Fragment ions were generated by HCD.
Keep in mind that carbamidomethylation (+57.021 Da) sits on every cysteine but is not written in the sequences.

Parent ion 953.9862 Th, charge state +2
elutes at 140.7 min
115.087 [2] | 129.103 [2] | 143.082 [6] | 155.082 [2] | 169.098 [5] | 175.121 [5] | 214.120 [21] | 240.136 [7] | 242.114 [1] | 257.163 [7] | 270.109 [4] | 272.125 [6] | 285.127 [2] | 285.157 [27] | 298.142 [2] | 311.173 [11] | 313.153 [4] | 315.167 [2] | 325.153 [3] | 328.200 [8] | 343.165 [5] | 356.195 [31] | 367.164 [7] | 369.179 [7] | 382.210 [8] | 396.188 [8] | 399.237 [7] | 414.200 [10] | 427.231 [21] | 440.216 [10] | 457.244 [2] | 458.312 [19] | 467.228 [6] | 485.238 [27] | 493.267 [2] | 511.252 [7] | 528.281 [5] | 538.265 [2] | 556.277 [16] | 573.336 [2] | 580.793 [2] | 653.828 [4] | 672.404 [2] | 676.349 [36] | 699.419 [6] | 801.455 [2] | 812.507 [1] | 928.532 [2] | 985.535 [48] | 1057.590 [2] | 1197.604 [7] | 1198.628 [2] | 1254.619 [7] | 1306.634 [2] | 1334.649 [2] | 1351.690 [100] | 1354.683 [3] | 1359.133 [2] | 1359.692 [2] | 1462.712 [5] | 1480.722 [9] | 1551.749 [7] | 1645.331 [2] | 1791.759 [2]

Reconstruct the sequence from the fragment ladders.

The neutral mass is 1905.958 Da for the 2+ precursor at m/z 953.9862.

y ions read from the C-terminal end; the starting point is water plus a proton (19.018):
y1 175.121: +156.103 = R
y? 458.312: +283.191 = an unassigned stretch
y? 573.336: +115.024 = D
y? 672.404: +99.068 = V
y? 801.455: +129.051 = E
y? 985.535: +184.080 = a gap that could be P + S
y? 1197.604: +212.069 = a gap that could be D + P
y? 1254.619: +57.015 = G
y? 1351.690: +97.071 = P
y? 1480.722: +129.032 = E
y? 1551.749: +71.027 = A
Beyond the last y ion, up to the whole peptide (MH+): 355.22 = an unassigned stretch

Starting from a proton (1.007), the b series reads from the N-terminus:
b2 143.082: +142.075 = a mass that would fit A + A
b3 214.120: +71.038 = A
b4 285.157: +71.037 = A
b5 356.195: +71.038 = A
b6 427.231: +71.036 = A
b7 556.277: +129.046 = E

Sequence with mass gaps: [142.075]AAAAEPG[212.069][184.080]EVD[283.191]R.

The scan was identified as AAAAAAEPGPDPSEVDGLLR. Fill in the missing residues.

- AA: calculated 142.074, observed 142.075
- PD: calculated 212.080, observed 212.069
- PS: calculated 184.085, observed 184.080
- GLL: calculated 283.190, observed 283.191
Calculated mass 1905.943 Da; observed 1905.958 Da.

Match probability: 99%
Annotation: a2 at 115.087, b2 at 143.082, int(PG) at 155.082, y1 at 175.121, b3 at 214.120, a4 at 257.163, int(GPD) at 270.109, int(AAE) at 272.125, b4 at 285.157, int(AEP) at 298.142, a5 at 328.200, int(AAAE) at 343.165, b5 at 356.195, int(PGPD) at 367.164, int(AAEP) at 369.179, a6 at 399.237, b6 at 427.231, y4 at 458.312, a7 at 528.281, b7-H2O at 538.265, b7 at 556.277, y5 at 573.336, y6 at 672.404, y13^2 at 676.349, y7 at 801.455, y9 at 985.535, y11 at 1197.604, y12 at 1254.619, y13-NH3 at 1334.649, y13 at 1351.690, y14-H2O at 1462.712, y14 at 1480.722, y15 at 1551.749